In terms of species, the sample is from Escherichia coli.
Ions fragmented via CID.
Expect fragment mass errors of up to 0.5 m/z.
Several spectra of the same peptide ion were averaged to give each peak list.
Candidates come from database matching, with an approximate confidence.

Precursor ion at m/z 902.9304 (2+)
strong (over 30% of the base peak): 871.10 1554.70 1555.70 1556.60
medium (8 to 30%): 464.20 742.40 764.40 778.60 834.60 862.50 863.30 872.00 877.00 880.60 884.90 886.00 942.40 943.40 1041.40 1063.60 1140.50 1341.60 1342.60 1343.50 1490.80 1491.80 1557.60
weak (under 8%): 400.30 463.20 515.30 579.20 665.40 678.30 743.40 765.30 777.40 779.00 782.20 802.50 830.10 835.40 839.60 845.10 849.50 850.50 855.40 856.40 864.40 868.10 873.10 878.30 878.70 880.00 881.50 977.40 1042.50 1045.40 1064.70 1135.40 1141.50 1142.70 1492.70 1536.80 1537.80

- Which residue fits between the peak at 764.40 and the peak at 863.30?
  Here the gap is 98.90, a match for valine (V) with its residue mass of 99.07.

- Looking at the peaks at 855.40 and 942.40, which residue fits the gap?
  Here the gap is 87.00, a match for serine (S) with its residue mass of 87.03.

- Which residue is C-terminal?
  R (arginine).

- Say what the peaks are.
  464.20 y(4)+
579.20 y(5)+ +D
855.40 y(7)+ +IY
942.40 y(8)+ +S
1041.40 y(9)+ +V
1140.50 y(10)+ +V
1342.60 y(12)+ +SD
1554.70 y(14)+ +PD
834.60 y(15)++ +L
463.20 b(4)+
665.40 b(6)+ +SD
764.40 b(7)+ +V
863.30 b(8)+ +V
1063.60 b(10)+ +SI
1341.60 b(12)+ +YD
1536.80 y(14)-H2O+
742.40 y(6)+ or b(14)++
765.30 b(7)+ M+1
856.40 y(7)+ M+1
864.40 b(8)+ M+1
943.40 y(8)+ M+1
1042.50 y(9)+ M+1
1064.70 b(10)+ M+1
1141.50 y(10)+ M+1
1343.50 y(12)+ M+1
1537.80 y(14)-H2O+ M+1
1555.70 y(14)+ M+1

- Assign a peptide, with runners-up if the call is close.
  1) HLPDSDVVSIYDAAM[+15.9949]R (high)

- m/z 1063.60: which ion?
  m/z 1063.60 = b(10)+; the first 10 residues (HLPDSDVVSI), charge 1+.

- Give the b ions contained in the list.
  b4, b6, b7, b8, b10 and b12.

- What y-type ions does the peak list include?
  y4, y5, y7, y8, y9, y10, y12, y14 and y15.